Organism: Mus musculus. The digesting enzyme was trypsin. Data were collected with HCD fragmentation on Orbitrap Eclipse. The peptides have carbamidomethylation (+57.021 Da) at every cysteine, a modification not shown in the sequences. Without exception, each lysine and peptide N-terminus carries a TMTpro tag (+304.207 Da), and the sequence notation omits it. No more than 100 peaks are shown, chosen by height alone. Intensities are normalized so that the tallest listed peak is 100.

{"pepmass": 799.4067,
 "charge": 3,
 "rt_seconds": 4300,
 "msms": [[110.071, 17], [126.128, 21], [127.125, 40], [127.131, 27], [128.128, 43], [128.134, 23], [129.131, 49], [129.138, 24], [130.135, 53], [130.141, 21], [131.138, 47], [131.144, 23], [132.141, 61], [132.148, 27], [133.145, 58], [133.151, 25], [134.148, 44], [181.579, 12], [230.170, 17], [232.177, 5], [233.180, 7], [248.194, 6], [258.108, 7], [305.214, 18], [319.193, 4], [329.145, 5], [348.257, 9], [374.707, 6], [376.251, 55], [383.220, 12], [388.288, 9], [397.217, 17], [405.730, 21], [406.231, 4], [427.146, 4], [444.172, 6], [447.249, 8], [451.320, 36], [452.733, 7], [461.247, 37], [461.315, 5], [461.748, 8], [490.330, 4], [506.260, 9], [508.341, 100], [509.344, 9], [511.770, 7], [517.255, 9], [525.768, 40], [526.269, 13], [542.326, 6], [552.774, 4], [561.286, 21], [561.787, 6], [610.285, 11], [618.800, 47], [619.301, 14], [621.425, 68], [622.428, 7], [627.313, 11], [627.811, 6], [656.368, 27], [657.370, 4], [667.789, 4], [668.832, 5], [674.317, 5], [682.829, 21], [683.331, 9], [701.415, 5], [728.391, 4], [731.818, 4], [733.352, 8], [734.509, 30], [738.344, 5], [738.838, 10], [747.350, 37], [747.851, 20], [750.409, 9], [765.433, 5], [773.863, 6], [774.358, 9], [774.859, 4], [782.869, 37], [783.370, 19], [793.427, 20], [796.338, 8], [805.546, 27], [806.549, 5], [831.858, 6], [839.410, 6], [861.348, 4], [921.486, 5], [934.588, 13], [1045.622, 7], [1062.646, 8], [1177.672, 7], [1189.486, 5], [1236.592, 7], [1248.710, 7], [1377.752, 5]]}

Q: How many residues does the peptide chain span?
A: Length: 16 residues.

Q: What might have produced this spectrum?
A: {"APS[Phospho]NHQEADQEALLGK": "99%"}

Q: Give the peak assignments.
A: 451.320 is y1 | 508.341 is y2 | 621.425 is y3 | 734.509 is y4 | 805.546 is y5 | 934.588 is y6 | 1062.646 is y7 | 1177.672 is y8 | 1248.710 is y9 | 1377.752 is y10 | 376.251 is b1 | 667.789 is b9++ | 731.818 is b10++ | 796.338 is b11++ | 831.858 is b12++ | 490.330 is y2-H2O | 1045.622 is y7-NH3 | 542.326 is b3-H3PO4 | 656.368 is b4-H3PO4 | 793.427 is b5-H3PO4 | 397.217 is b5-H3PO4++ | 921.486 is b6-H3PO4 | 461.247 is b6-H3PO4++ | 525.768 is b7-H3PO4++ | 561.286 is b8-H3PO4++ | 1236.592 is b9-H3PO4 | 618.800 is b9-H3PO4++ | 682.829 is b10-H3PO4++ | 747.350 is b11-H3PO4++ | 782.869 is b12-H3PO4++ | 839.410 is b13-H3PO4++ | 348.257 is a1 | 258.108 is int QE | 329.145 is int QEA | 444.172 is int QEAD | 110.071 is imm(H) | 305.214 is intact tag | 126.128 is reporter | 127.125 is reporter | 127.131 is reporter | 128.128 is reporter | 128.134 is reporter | 129.131 is reporter | 129.138 is reporter | 130.135 is reporter | 130.141 is reporter | 131.138 is reporter | 131.144 is reporter | 132.141 is reporter | 132.148 is reporter | 133.145 is reporter | 133.151 is reporter | 134.148 is reporter | 461.748 is b6-H3PO4++ M+1 | 509.344 is y2 M+1 | 526.269 is b7-H3PO4++ M+1 | 561.787 is b8-H3PO4++ M+1 | 619.301 is b9-H3PO4++ M+1 | 622.428 is y3 M+1 | 657.370 is b4-H3PO4 M+1 | 683.331 is b10-H3PO4++ M+1 | 747.851 is b11-H3PO4++ M+1 | 783.370 is b12-H3PO4++ M+1 | 806.549 is y5 M+1